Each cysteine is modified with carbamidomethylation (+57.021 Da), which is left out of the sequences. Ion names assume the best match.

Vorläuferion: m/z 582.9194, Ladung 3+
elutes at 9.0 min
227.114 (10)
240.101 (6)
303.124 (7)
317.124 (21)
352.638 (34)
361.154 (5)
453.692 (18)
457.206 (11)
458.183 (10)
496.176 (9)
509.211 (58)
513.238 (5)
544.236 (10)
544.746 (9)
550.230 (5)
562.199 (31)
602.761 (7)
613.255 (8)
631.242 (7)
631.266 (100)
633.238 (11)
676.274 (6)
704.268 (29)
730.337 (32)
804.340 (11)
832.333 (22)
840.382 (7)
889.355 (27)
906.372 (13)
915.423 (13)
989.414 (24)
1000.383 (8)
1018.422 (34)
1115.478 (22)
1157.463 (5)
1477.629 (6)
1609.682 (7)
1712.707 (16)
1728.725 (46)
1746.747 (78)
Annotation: 227.114 y(2); 317.124 b(6)++; 352.638 b(7)++; 457.206 y(4); 509.211 b(10)++; 513.238 y(10)-H2O++; 544.236 y(5); 550.230 b(11)-NH3++; 562.199 b(5); 613.255 y(6)-H2O; 631.266 y(6); 633.238 b(6); 704.268 b(7); 730.337 y(7); 804.340 a(8); 832.333 b(8); 840.382 y(8)-H2O; 889.355 b(9); 915.423 y(9); 1000.383 b(10)-NH3; 1477.629 y(15)-NH3; 1609.682 y(16); 1746.747 prec
Leading candidate: HN[+0.9840]GHDAAQGQVSSTEAH
Conf.: 0.95
Runners-up: none
Theoretical neutral mass: 1745.7354 Da
Precursor mass error: +0.6 ppm
Explained intensity: 69%
Bonds covered: 11 of 16
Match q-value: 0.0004
Observed mass: 1745.736 Da
Order not shown by the fragments: N2-D5, T14-E15, A16-H17

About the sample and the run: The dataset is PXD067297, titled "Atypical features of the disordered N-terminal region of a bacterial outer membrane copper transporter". Sample organism: Caulobacter vibrioides NA1000. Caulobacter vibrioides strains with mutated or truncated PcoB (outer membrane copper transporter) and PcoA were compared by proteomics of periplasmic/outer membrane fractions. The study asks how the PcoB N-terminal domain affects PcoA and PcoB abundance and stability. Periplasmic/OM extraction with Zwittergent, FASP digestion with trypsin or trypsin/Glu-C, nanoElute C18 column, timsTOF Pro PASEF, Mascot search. Sample details: strain: NA1000; medium: PYE. Proteolysis: trypsin. Spectra were acquired on timsTOF Pro.